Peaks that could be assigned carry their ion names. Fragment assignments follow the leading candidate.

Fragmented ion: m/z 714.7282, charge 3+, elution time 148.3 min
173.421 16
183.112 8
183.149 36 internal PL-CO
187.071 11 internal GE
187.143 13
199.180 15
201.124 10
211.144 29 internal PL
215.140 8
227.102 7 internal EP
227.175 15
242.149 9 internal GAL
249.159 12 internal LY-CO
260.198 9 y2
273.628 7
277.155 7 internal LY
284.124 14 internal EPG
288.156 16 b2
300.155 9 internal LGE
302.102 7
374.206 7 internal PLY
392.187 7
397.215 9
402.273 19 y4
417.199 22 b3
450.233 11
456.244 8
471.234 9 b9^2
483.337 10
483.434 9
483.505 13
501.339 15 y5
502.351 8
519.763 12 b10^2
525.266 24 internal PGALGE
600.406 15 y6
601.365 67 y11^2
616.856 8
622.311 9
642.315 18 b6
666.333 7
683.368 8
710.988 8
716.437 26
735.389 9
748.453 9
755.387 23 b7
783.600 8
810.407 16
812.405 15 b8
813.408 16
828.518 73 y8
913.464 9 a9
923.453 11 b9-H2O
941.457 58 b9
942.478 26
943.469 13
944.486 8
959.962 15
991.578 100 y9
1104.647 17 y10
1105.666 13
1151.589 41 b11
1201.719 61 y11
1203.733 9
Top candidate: TK[+58.0055]EPGALGEPLYLDVVAALK [likely]
Neutral mass: 2141.163 Da

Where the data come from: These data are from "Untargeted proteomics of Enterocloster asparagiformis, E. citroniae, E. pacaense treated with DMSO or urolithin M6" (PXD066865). The sample: material: cell lysate; treatment: vehicle (DMSO); time: 4 h. Proteins were proteolysed with trypsin. Run on Orbitrap Fusion.